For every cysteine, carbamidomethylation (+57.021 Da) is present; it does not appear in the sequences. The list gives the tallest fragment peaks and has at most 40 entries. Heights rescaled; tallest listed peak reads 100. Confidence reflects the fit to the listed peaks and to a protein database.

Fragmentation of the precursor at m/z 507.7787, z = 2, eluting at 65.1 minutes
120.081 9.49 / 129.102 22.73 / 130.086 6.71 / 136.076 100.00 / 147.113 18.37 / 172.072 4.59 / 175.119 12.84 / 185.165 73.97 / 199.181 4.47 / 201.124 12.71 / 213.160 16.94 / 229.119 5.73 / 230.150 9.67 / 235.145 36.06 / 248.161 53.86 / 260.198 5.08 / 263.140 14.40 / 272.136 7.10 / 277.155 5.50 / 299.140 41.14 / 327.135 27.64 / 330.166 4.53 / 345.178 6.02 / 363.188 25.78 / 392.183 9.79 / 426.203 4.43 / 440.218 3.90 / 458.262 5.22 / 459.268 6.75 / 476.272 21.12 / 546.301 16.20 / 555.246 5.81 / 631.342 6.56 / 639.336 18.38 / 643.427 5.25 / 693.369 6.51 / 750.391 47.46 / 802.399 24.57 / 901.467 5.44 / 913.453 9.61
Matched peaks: 147.113 is y1 +K, 248.161 is y2 +T, 363.188 is y3 +D, 476.272 is y4 +L, 639.336 is y5 +Y, 802.399 is y6 +Y, 901.467 is y7 +V, 213.160 is b2 +IV, 129.102 is y1-H2O, 130.086 is y1-NH3, 230.150 is y2-H2O, 345.178 is y3-H2O, 458.262 is y4-H2O, 185.165 is a2, 201.124 is int LD-CO, 229.119 is int LD, 277.155 is int YL, 299.140 is int YY-CO, 327.135 is int YY, 330.166 is int LDT, 392.183 is int YLD, 426.203 is int VYY, 440.218 is int YYL, 555.246 is int YYLD, 136.076 is Imm-Y
What it could be:
* IVYYLDTK | very high, 99%
Mods: none; Chemical formula: C49H75N9O14; Calculated monoisotopic mass: 1013.5433 Da; Mass error: -0.5 ppm; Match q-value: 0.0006; Precursor neutral mass: 1013.543 Da
Likely also present: VYGFSGINR (2+, m/z 506.76): 175.119 is y1, 263.140 is b2, 459.268 is y4, 546.301 is y5, 693.369 is y6, 750.391 is y7, 913.453 is y8

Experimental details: The sample analysed here came from Fusobacterium nucleatum subsp. nucleatum ATCC 23726. Sample conditions: strain: ATCC 23726; material: cells; genome: NZ_CP028109.1. The digest was prepared with trypsin. The instrument was Orbitrap Fusion, and the fragmentation method was HCD.